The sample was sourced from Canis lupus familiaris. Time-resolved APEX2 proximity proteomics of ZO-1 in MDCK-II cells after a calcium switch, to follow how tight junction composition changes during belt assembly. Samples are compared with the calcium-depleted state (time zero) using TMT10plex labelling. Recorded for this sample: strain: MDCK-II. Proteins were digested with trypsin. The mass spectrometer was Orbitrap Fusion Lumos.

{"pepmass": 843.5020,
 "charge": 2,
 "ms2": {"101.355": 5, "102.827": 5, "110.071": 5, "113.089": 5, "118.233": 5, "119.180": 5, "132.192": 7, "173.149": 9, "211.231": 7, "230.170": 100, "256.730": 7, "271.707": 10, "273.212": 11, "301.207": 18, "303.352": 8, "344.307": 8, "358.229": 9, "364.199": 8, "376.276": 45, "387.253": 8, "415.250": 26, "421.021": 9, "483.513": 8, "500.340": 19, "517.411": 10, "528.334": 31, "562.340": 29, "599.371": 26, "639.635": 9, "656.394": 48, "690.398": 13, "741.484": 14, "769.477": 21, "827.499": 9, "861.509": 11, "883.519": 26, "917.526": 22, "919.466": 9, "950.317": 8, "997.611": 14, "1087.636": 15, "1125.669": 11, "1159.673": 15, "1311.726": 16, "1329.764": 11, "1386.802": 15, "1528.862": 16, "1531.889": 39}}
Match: (tmt)-AGGLAGIGGIQGEK(tmt)
Conf.: 99%
PTMs: a TMT 6/10/11-plex tag on the N-terminus and a TMT 6/10/11-plex tag on K14
Elemental formula: C68[13C]8H130N18[15N]2O22
Calculated mass: 1684.9878 Da
Precursor mass error: +1.0 ppm
Intensity explained: 61%
Cleavages seen: 11 of 13
Peptide ends: one end was not made by the enzyme
Order taken from the database: G12-E13
Peak identities:
m/z 376.28: y1
m/z 562.34: y3
m/z 690.40: y4
m/z 917.53: y7
m/z 1087.64: y9
m/z 301.21: b1
m/z 358.23: b2
m/z 415.25: b3
m/z 528.33: b4
m/z 599.37: b5
m/z 656.39: b6
m/z 769.48: b7
m/z 883.52: b9
m/z 273.21: a1
m/z 387.25: a3
m/z 500.34: a4
m/z 741.48: a7
m/z 230.17: cleaved tag